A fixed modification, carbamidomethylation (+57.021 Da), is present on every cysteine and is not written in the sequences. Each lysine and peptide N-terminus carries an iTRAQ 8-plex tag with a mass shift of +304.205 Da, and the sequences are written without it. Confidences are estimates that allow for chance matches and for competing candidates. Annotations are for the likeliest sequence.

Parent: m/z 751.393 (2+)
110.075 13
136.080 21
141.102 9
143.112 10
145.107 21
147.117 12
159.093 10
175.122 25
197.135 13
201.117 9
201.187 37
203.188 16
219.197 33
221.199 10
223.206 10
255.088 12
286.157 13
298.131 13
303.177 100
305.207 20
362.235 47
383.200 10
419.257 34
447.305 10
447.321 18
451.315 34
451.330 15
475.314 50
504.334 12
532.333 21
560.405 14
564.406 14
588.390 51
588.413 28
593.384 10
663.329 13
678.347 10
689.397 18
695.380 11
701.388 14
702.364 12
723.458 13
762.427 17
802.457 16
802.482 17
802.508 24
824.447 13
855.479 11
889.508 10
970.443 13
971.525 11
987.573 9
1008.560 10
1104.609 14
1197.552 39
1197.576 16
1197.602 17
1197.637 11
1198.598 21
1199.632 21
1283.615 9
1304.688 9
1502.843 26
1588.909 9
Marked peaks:
303.18: y2+
678.35: y5+
362.24: b1+
419.26: b2+
532.33: b3+
824.45: b5+
971.53: b6+
1199.63: b8+
Matches:
  GGLYEFLDQR [99%]
Molecular formula: C61[13C]7H104N17[15N]O20
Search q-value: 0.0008
From protein: ATP-dependent 6-phosphofructokinase (PFK, A0A445BGX7)
Position in protein: 349-358
Measured neutral mass: 1500.771 Da

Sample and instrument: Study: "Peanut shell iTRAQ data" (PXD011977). The sample analysed here came from Arachis hypogaea. Sample conditions: run type: fraction series; material: shell; extract: high-pH reversed-phase peptide fraction; itraq channels: mixed treatment conditions. enzyme=trypsin. Data acquired on TripleTOF 5600.